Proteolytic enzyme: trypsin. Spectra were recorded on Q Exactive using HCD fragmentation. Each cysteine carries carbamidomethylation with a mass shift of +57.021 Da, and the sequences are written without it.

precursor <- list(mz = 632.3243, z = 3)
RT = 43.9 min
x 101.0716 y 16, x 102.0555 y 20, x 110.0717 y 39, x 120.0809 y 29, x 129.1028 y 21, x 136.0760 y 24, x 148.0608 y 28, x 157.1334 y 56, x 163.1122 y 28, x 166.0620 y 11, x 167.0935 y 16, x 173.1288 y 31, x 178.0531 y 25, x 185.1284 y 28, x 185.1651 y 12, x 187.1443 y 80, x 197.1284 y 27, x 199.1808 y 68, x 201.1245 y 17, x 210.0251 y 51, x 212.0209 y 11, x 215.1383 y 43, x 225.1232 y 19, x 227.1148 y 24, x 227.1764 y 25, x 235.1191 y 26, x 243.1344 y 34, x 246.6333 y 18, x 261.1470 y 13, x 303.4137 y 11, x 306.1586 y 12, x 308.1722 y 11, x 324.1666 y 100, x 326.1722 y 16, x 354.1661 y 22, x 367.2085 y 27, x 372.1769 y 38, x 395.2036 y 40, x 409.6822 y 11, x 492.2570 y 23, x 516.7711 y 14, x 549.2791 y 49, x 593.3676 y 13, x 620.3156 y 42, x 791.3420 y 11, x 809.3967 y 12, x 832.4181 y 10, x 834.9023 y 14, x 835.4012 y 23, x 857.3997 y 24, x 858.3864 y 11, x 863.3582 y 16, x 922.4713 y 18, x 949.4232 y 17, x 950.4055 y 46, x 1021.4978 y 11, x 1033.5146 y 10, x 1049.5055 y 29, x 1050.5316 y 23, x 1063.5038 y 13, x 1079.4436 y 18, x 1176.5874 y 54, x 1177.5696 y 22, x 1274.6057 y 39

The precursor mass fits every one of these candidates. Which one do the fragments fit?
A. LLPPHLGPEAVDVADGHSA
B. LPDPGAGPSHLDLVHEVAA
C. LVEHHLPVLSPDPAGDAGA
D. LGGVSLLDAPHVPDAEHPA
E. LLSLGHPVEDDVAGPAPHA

The answer is E. b and y ions matched to peaks: 2 for A, 1 for B, 0 for C, 2 for D and 12 for E.

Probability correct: 99%
Fragment ions: imm. E = 102.0555; imm. H = 110.0717; a2 = 199.1808; y2 = 227.1148; b2 = 227.1764; y5^2+ = 246.6333; y3-H2O = 306.1586; internal LGH = 308.1722; y3 = 324.1666; internal PVE = 326.1722; y4 = 395.2036; y5 = 492.2570; y6 = 549.2791; y7 = 620.3156; y17^2+ = 834.9023; y17^2+ isotope = 835.4012; y10 = 949.4232; b11 = 1176.5874; y13 = 1274.6057